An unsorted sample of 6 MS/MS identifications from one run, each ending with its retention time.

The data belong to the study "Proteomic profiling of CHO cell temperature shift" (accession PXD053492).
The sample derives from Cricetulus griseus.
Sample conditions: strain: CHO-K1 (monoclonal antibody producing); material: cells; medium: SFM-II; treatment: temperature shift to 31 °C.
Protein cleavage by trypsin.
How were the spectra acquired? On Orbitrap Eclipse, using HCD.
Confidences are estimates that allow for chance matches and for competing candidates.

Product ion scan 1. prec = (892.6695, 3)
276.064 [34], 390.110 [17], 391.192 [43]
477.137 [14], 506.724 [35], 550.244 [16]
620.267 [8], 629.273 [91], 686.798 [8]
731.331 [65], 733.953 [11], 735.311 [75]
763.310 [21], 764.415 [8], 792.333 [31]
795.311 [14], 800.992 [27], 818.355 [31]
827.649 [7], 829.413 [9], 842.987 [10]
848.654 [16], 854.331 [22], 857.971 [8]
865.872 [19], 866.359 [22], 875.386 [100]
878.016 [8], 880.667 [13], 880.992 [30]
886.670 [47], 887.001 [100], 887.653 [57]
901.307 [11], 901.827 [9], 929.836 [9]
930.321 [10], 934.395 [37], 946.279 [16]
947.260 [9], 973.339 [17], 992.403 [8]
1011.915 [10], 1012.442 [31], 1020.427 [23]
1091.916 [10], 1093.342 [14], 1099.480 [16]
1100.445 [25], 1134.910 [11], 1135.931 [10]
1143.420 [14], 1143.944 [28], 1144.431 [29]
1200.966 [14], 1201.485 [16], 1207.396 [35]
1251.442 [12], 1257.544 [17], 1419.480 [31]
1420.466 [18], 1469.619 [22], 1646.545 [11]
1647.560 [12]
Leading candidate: DC(+57.02)NSC(+57.02)GDHFNPDGTSHGSPQDTDR - high
Peaks accounted for:
276.064 [34] "b2", 390.110 [17] "b3", 391.192 [43] "y3"
477.137 [14] "b4", 506.724 [35] "y9²⁺", 550.244 [16] "y10²⁺"
620.267 [8] "y12-H2O²⁺", 629.273 [91] "y12²⁺", 686.798 [8] "y13²⁺"
731.331 [65] "y6", 733.953 [11] "?", 735.311 [75] "y14²⁺"
763.310 [21] "?", 764.415 [8] "?", 792.333 [31] "y15²⁺"
795.311 [14] "?", 800.992 [27] "?", 818.355 [31] "y7"
827.649 [7] "?", 829.413 [9] "?", 842.987 [10] "?"
848.654 [16] "?", 854.331 [22] "y23³⁺", 857.971 [8] "?"
865.872 [19] "y16²⁺", 866.359 [22] "?", 875.386 [100] "y8"
878.016 [8] "?", 880.667 [13] "?", 880.992 [30] "?"
886.670 [47] "precursor-H2O³⁺", 887.001 [100] "precursor-NH3³⁺", 887.653 [57] "?"
901.307 [11] "b16²⁺", 901.827 [9] "?", 929.836 [9] "b17²⁺"
930.321 [10] "?", 934.395 [37] "y17²⁺", 946.279 [16] "b8"
947.260 [9] "?", 973.339 [17] "b18²⁺", 992.403 [8] "?"
1011.915 [10] "y19-NH3²⁺", 1012.442 [31] "y9", 1020.427 [23] "y19²⁺"
1091.916 [10] "y20-NH3²⁺", 1093.342 [14] "b9", 1099.480 [16] "y10"
1100.445 [25] "y20²⁺", 1134.910 [11] "b21-NH3²⁺", 1135.931 [10] "?"
1143.420 [14] "b21²⁺", 1143.944 [28] "y21²⁺", 1144.431 [29] "?"
1200.966 [14] "y22²⁺", 1201.485 [16] "?", 1207.396 [35] "b10"
1251.442 [12] "b23²⁺", 1257.544 [17] "y12", 1419.480 [31] "b12"
1420.466 [18] "?", 1469.619 [22] "y14", 1646.545 [11] "b15-H2O"
1647.560 [12] "b15-NH3"
Eluted at 35.2 min

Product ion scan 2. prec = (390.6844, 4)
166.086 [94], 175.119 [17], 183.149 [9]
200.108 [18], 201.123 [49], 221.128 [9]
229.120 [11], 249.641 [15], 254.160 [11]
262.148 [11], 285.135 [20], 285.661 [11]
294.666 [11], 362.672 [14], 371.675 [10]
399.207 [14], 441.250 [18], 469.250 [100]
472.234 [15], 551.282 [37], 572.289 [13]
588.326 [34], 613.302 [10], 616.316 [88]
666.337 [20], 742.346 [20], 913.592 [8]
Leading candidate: TFHFDAVEDVHSR - high
Peaks accounted for:
166.086 [94] "?", 175.119 [17] "y1", 183.149 [9] "?"
200.108 [18] "y3²⁺", 201.123 [49] "?", 221.128 [9] "a2"
229.120 [11] "?", 249.641 [15] "y4²⁺", 254.160 [11] "?"
262.148 [11] "y2", 285.135 [20] "?", 285.661 [11] "?"
294.666 [11] "?", 362.672 [14] "y6-H2O²⁺", 371.675 [10] "y6²⁺"
399.207 [14] "y3", 441.250 [18] "?", 469.250 [100] "?"
472.234 [15] "?", 551.282 [37] "?", 572.289 [13] "?"
588.326 [34] "?", 613.302 [10] "y5", 616.316 [88] "?"
666.337 [20] "?", 742.346 [20] "y6", 913.592 [8] "?"
Eluted at 55.8 min

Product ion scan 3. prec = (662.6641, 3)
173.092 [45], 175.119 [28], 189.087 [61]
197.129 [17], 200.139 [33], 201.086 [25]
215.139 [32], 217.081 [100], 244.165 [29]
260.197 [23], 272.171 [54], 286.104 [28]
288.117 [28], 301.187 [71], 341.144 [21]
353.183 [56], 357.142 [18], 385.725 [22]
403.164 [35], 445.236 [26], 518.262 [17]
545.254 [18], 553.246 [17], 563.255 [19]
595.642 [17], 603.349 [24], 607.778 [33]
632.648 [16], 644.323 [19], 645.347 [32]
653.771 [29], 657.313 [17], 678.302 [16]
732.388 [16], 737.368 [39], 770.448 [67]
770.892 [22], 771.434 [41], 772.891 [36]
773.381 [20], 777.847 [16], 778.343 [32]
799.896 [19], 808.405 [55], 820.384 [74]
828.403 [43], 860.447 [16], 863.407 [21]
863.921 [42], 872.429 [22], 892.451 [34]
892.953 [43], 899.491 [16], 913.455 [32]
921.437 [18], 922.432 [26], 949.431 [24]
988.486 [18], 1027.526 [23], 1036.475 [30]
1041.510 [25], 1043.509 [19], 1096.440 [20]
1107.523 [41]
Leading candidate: ELQAANENKQQELESVR - high
Peaks accounted for:
173.092 [45] "?", 175.119 [28] "y1", 189.087 [61] "?"
197.129 [17] "?", 200.139 [33] "?", 201.086 [25] "?"
215.139 [32] "a2", 217.081 [100] "?", 244.165 [29] "?"
260.197 [23] "?", 272.171 [54] "?", 286.104 [28] "?"
288.117 [28] "?", 301.187 [71] "?", 341.144 [21] "?"
353.183 [56] "b3-H2O", 357.142 [18] "?", 385.725 [22] "?"
403.164 [35] "?", 445.236 [26] "?", 518.262 [17] "?"
545.254 [18] "?", 553.246 [17] "?", 563.255 [19] "?"
595.642 [17] "?", 603.349 [24] "y5", 607.778 [33] "?"
632.648 [16] "?", 644.323 [19] "?", 645.347 [32] "?"
653.771 [29] "?", 657.313 [17] "?", 678.302 [16] "?"
732.388 [16] "y6", 737.368 [39] "y12²⁺", 770.448 [67] "?"
770.892 [22] "?", 771.434 [41] "?", 772.891 [36] "y13²⁺"
773.381 [20] "?", 777.847 [16] "?", 778.343 [32] "?"
799.896 [19] "y14-NH3²⁺", 808.405 [55] "y14²⁺", 820.384 [74] "?"
828.403 [43] "?", 860.447 [16] "y7", 863.407 [21] "?"
863.921 [42] "y15-NH3²⁺", 872.429 [22] "y15²⁺", 892.451 [34] "?"
892.953 [43] "?", 899.491 [16] "?", 913.455 [32] "?"
921.437 [18] "?", 922.432 [26] "?", 949.431 [24] "?"
988.486 [18] "?", 1027.526 [23] "?", 1036.475 [30] "?"
1041.510 [25] "?", 1043.509 [19] "?", 1096.440 [20] "?"
1107.523 [41] "?"
Eluted at 43.6 min

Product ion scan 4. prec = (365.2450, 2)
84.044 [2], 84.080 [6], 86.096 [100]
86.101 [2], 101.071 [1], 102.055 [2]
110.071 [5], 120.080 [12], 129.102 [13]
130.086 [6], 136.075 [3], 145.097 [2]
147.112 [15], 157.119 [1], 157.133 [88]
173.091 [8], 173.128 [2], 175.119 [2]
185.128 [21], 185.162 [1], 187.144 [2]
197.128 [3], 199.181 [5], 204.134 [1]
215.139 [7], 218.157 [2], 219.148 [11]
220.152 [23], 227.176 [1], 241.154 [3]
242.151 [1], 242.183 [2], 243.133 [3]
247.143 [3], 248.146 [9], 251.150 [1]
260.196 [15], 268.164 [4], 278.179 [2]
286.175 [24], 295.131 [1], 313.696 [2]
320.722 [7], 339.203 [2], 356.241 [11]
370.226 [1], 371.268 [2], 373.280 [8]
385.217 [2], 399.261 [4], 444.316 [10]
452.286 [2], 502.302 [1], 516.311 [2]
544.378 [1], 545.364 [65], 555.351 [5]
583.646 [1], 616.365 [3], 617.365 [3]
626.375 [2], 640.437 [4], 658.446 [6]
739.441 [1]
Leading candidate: ALTALLK - fairly high or ALTAILK - very low
I/L variants: identical fragment masses.
Peaks accounted for, taking the likeliest candidate:
84.044 [2] "?", 84.080 [6] "Imm-K-NH3", 86.096 [100] "Imm-L/I"
86.101 [2] "?", 101.071 [1] "?", 102.055 [2] "?"
110.071 [5] "?", 120.080 [12] "?", 129.102 [13] "y1-H2O"
130.086 [6] "y1-NH3", 136.075 [3] "?", 145.097 [2] "internal TA-CO"
147.112 [15] "y1", 157.119 [1] "?", 157.133 [88] "a2"
173.091 [8] "internal TA", 173.128 [2] "?", 175.119 [2] "?"
185.128 [21] "b2", 185.162 [1] "?", 187.144 [2] "internal LT-CO"
197.128 [3] "internal LT-H2O", 199.181 [5] "internal LL-CO", 204.134 [1] "?"
215.139 [7] "internal LT", 218.157 [2] "?", 219.148 [11] "?"
220.152 [23] "?", 227.176 [1] "internal LL", 241.154 [3] "?"
242.151 [1] "?", 242.183 [2] "y2-H2O", 243.133 [3] "?"
247.143 [3] "?", 248.146 [9] "?", 251.150 [1] "?"
260.196 [15] "y2", 268.164 [4] "b3-H2O", 278.179 [2] "?"
286.175 [24] "b3", 295.131 [1] "?", 313.696 [2] "?"
320.722 [7] "y6-H2O²⁺", 339.203 [2] "b4-H2O", 356.241 [11] "precursor-H2O²⁺"
370.226 [1] "?", 371.268 [2] "?", 373.280 [8] "y3"
385.217 [2] "?", 399.261 [4] "internal LTAL", 444.316 [10] "y4"
452.286 [2] "b5-H2O", 502.302 [1] "?", 516.311 [2] "?"
544.378 [1] "?", 545.364 [65] "y5", 555.351 [5] "?"
583.646 [1] "?", 616.365 [3] "?", 617.365 [3] "?"
626.375 [2] "?", 640.437 [4] "y6-H2O", 658.446 [6] "y6"
739.441 [1] "?"
Eluted at 61.5 min

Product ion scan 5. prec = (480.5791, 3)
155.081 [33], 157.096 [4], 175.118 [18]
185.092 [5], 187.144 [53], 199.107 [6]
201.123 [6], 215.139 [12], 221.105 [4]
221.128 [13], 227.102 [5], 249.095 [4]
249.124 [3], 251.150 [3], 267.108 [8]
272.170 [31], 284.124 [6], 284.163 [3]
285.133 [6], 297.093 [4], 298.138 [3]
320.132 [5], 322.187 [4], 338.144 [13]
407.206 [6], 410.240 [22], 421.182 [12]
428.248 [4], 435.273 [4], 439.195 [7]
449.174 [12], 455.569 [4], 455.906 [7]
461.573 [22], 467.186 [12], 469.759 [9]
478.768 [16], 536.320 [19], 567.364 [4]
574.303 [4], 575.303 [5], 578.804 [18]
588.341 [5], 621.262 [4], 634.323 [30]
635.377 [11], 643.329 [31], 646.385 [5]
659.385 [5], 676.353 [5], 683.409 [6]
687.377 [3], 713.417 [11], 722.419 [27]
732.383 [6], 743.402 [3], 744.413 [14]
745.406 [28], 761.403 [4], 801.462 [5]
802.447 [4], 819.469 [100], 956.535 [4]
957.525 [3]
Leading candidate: GPEAEHPSVTLFR - high
Peaks accounted for:
155.081 [33] "b2", 157.096 [4] "internal PS-CO", 175.118 [18] "y1"
185.092 [5] "internal PS", 187.144 [53] "internal TL-CO", 199.107 [6] "internal PE-CO"
201.123 [6] "internal VT", 215.139 [12] "internal TL", 221.105 [4] "?"
221.128 [13] "?", 227.102 [5] "internal PE", 249.095 [4] "?"
249.124 [3] "?", 251.150 [3] "?", 267.108 [8] "internal EH"
272.170 [31] "?", 284.124 [6] "b3", 284.163 [3] "?"
285.133 [6] "?", 297.093 [4] "?", 298.138 [3] "internal PEA"
320.132 [5] "internal AEH-H2O", 322.187 [4] "y2", 338.144 [13] "internal AEH"
407.206 [6] "?", 410.240 [22] "y7²⁺", 421.182 [12] "?"
428.248 [4] "?", 435.273 [4] "y3", 439.195 [7] "?"
449.174 [12] "?", 455.569 [4] "?", 455.906 [7] "?"
461.573 [22] "y12³⁺", 467.186 [12] "internal EAEH", 469.759 [9] "y8-H2O²⁺"
478.768 [16] "y8²⁺", 536.320 [19] "y4", 567.364 [4] "?"
574.303 [4] "?", 575.303 [5] "?", 578.804 [18] "y10²⁺"
588.341 [5] "?", 621.262 [4] "b6", 634.323 [30] "y11-H2O²⁺"
635.377 [11] "?", 643.329 [31] "y11²⁺", 646.385 [5] "?"
659.385 [5] "?", 676.353 [5] "?", 683.409 [6] "?"
687.377 [3] "?", 713.417 [11] "?", 722.419 [27] "y6"
732.383 [6] "?", 743.402 [3] "?", 744.413 [14] "?"
745.406 [28] "?", 761.403 [4] "?", 801.462 [5] "y7-H2O"
802.447 [4] "y7-NH3", 819.469 [100] "y7", 956.535 [4] "y8"
957.525 [3] "?"
Eluted at 59.9 min

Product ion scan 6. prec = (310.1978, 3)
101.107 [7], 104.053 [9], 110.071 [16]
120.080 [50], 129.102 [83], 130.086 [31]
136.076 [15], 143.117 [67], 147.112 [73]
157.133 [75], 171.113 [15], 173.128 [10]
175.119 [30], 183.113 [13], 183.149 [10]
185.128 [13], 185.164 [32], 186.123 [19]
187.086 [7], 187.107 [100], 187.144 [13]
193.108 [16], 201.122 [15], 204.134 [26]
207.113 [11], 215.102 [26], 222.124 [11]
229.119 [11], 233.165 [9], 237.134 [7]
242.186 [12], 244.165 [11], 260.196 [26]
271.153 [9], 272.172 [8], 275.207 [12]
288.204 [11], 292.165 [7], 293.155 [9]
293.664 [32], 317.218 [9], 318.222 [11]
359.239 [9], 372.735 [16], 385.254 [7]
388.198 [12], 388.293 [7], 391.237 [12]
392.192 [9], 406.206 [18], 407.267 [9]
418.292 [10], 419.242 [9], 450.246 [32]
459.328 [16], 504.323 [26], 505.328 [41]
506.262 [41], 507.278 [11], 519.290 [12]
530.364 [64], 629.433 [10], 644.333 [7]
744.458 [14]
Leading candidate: ALDVAALKK - high
Peaks accounted for:
101.107 [7] "Imm-K", 104.053 [9] "?", 110.071 [16] "?"
120.080 [50] "?", 129.102 [83] "y1-H2O", 130.086 [31] "y1-NH3"
136.076 [15] "?", 143.117 [67] "?", 147.112 [73] "y1"
157.133 [75] "a2", 171.113 [15] "?", 173.128 [10] "?"
175.119 [30] "?", 183.113 [13] "?", 183.149 [10] "?"
185.128 [13] "b2", 185.164 [32] "?", 186.123 [19] "?"
187.086 [7] "?", 187.107 [100] "?", 187.144 [13] "?"
193.108 [16] "?", 201.122 [15] "?", 204.134 [26] "?"
207.113 [11] "?", 215.102 [26] "?", 222.124 [11] "?"
229.119 [11] "?", 233.165 [9] "?", 237.134 [7] "?"
242.186 [12] "?", 244.165 [11] "?", 260.196 [26] "?"
271.153 [9] "?", 272.172 [8] "?", 275.207 [12] "y2"
288.204 [11] "?", 292.165 [7] "?", 293.155 [9] "?"
293.664 [32] "?", 317.218 [9] "?", 318.222 [11] "?"
359.239 [9] "?", 372.735 [16] "y7²⁺", 385.254 [7] "?"
388.198 [12] "?", 388.293 [7] "y3", 391.237 [12] "?"
392.192 [9] "?", 406.206 [18] "?", 407.267 [9] "?"
418.292 [10] "?", 419.242 [9] "?", 450.246 [32] "?"
459.328 [16] "y4", 504.323 [26] "?", 505.328 [41] "?"
506.262 [41] "?", 507.278 [11] "?", 519.290 [12] "?"
530.364 [64] "y5", 629.433 [10] "y6", 644.333 [7] "?"
744.458 [14] "y7"
Eluted at 42.2 min